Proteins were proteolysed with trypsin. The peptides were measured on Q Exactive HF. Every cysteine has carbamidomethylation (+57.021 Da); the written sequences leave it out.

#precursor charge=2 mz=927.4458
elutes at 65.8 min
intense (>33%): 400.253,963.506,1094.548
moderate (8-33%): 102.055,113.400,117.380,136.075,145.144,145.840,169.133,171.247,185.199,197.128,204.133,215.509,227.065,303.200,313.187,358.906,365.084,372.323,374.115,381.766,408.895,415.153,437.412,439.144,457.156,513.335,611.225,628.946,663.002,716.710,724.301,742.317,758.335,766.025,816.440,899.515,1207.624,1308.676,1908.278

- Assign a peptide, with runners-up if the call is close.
  - EDETATLMFSSELPVGK (0.99)

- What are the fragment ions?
  204.133 y2 | 303.200 y3 | 400.253 y4 | 513.335 y5 | 816.440 y8 | 963.506 y9 | 1094.548 y10 | 1207.624 y11 | 1308.676 y12 | 374.115 b3 | 227.065 b2-H2O | 457.156 b4-H2O | 742.317 b7-H2O | 102.055 a1 | 169.133 int(PV-CO) | 197.128 int(PV)

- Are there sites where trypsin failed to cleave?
  None were missed.

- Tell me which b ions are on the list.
  b3.